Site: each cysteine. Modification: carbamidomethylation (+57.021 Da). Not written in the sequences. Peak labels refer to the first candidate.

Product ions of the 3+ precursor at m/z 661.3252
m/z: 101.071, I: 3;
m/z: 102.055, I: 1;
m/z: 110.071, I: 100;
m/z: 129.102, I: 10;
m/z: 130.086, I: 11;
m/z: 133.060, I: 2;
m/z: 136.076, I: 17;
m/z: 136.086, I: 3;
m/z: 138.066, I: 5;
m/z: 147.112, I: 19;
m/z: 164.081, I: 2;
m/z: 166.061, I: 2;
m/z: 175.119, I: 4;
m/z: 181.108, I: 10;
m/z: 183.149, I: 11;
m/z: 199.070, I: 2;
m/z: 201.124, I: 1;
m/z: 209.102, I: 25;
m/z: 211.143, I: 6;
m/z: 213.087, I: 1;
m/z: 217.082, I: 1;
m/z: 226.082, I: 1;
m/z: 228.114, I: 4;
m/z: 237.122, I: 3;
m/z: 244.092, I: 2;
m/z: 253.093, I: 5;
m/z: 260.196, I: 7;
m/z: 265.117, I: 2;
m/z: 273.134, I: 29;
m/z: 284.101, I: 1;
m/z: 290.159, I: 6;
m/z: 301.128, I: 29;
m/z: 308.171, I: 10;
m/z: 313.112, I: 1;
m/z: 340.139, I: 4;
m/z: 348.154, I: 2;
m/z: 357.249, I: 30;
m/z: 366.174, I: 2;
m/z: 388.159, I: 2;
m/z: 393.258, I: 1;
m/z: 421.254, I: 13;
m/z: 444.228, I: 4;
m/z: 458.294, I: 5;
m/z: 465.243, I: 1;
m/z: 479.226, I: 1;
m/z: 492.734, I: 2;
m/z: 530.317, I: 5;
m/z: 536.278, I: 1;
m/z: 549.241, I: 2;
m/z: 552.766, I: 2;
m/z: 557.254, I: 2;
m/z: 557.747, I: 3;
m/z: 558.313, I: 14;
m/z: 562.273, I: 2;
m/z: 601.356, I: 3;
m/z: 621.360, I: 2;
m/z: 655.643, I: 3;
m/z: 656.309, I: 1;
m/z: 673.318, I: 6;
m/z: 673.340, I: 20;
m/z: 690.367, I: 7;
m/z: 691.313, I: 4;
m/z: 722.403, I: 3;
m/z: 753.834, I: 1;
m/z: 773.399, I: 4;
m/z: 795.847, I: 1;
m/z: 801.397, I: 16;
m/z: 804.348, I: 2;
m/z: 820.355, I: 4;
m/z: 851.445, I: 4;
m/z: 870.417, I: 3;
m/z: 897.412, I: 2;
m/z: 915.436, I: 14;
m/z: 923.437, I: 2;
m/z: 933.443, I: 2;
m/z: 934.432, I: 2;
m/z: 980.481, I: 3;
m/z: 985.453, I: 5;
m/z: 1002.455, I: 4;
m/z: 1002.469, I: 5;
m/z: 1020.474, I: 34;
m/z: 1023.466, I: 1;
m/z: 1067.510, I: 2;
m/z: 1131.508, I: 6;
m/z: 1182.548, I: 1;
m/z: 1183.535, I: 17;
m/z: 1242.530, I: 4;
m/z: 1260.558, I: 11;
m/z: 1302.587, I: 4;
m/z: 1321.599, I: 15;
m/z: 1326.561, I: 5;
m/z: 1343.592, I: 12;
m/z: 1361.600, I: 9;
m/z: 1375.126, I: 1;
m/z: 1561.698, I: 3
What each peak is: -
Best candidate: no confident match
Precursor neutral mass: 1980.954 Da

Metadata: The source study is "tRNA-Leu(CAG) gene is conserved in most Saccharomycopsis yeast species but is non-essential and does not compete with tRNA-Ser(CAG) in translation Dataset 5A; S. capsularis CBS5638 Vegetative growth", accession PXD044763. In terms of species, the sample is from Saccharomycopsis capsularis. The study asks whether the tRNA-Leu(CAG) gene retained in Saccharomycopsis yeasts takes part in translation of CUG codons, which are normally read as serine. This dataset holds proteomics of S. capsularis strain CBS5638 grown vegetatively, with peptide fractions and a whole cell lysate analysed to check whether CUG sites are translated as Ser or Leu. Sample details: strain: CBS5638; material: cells; time: 3 days (vegetative growth); medium: YPD agar. The digesting enzyme was trypsin. Instrument of acquisition: Q Exactive. The software merged each recognised isotope cluster into one peak at charge 1.